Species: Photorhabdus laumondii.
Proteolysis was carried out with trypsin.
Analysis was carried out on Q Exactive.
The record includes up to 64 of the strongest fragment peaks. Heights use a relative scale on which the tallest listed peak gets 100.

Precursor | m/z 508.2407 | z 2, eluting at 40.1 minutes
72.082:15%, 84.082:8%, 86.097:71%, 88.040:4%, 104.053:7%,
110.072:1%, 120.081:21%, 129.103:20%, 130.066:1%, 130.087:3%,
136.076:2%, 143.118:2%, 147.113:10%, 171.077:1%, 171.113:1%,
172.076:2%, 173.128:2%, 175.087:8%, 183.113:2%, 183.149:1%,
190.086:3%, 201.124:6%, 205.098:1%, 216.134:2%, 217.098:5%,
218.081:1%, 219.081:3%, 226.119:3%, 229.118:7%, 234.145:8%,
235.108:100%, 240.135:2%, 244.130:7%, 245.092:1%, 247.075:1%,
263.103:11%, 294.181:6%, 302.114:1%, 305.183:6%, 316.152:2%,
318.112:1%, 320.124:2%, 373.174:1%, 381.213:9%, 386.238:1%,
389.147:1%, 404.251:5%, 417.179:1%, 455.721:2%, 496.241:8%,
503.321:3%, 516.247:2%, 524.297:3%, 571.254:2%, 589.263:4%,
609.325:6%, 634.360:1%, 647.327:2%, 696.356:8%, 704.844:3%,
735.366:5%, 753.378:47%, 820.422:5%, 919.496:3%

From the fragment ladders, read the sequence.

The uncharged mass of the precursor at m/z 508.2407 (2+) is 1014.467 Da.

y ladder from the C-terminus, baseline water + proton = 19.018:
y1 147.113: +128.095 = K
y2 294.181: +147.068 = F
y3 381.213: +87.032 = S
y4 496.241: +115.028 = D
y5 609.325: +113.084 = L/I
y6 696.356: +87.031 = S
y7 753.378: +57.022 = G
From the end of the y ladder to the whole peptide (MH+): 262.10 = a gap, perhaps D + F, or M + M

b ions: N-terminus first, starting mass one proton (1.007):
b2 263.103: +262.096 = a gap, perhaps D + F, or M + M
b3 320.124: +57.021 = G

From these steps alone: [262.096 Da]GSLDSFK. Read L as L or I.

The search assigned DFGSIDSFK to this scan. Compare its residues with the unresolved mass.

262.096 Da is DF, whose residues add up to 262.095.
Peptide mass: 1014.466 Da (calculated).

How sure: very high, 99%
Peaks accounted for: 84.082 -> imm. K-NH3; 86.097 -> imm. L/I; 88.040 -> a1; 120.081 -> imm. F; 129.103 -> y1-H2O; 130.087 -> y1-NH3; 147.113 -> y1; 173.128 -> internal-SI-CO; 183.113 -> internal-SI-H2O; 201.124 -> internal-SI; 205.098 -> internal-FG; 235.108 -> a2; 245.092 -> b2-H2O; 263.103 -> b2; 294.181 -> y2; 302.114 -> b3-H2O; 316.152 -> internal-SID; 320.124 -> b3; 373.174 -> internal-GSID; 381.213 -> y3; 389.147 -> b4-H2O; 496.241 -> y4; 609.325 -> y5; 696.356 -> y6; 735.366 -> y7-H2O; 753.378 -> y7
Another precursor seems to contribute: IDMDKVDAMVVASK (3+), giving 229.118 -> b2; 234.145 -> y2; 305.183 -> y3; 404.251 -> y4; 503.321 -> y5; 634.360 -> y6; 820.422 -> y8; 919.496 -> y9